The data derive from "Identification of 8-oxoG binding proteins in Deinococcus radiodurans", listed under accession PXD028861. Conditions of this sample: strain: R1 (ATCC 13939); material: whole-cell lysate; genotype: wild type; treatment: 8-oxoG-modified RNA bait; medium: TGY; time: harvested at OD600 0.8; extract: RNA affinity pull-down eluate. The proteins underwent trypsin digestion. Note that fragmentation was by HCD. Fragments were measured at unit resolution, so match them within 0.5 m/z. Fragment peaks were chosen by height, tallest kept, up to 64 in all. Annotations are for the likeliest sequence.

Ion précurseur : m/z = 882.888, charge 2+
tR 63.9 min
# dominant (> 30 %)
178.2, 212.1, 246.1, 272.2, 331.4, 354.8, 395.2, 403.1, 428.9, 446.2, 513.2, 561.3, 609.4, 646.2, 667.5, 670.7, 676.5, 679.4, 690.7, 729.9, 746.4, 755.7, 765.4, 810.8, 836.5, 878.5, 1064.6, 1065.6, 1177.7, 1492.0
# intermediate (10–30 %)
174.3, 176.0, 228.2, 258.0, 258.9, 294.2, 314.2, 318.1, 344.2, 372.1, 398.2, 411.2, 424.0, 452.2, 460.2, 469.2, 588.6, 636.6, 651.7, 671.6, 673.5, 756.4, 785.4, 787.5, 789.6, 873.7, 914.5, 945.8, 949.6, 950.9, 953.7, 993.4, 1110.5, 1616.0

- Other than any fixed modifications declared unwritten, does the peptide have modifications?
  Yes. On the peptide: carbamidomethylation on C1 and carbamidomethylation on C5.

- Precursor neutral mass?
  Neutral mass: 1763.761 Da; formula: (m/z − 1.00728) × 2.

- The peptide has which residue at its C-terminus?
  That is arginine (R).

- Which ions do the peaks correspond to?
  {"b3-NH3": 314.2, "b3": 331.4, "a6": 673.5, "y5": 679.4, "y13²⁺": 746.4, "y7": 878.5, "y8": 949.6, "y9": 1064.6, "y9 iso1": 1065.6, "y10": 1177.7, "y13": 1492.0}

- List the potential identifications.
  C[Carbamidomethyl]LGPC[Carbamidomethyl]IDAAQPDEYR
Confidence in the match: confident, 99%

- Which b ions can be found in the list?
  b3.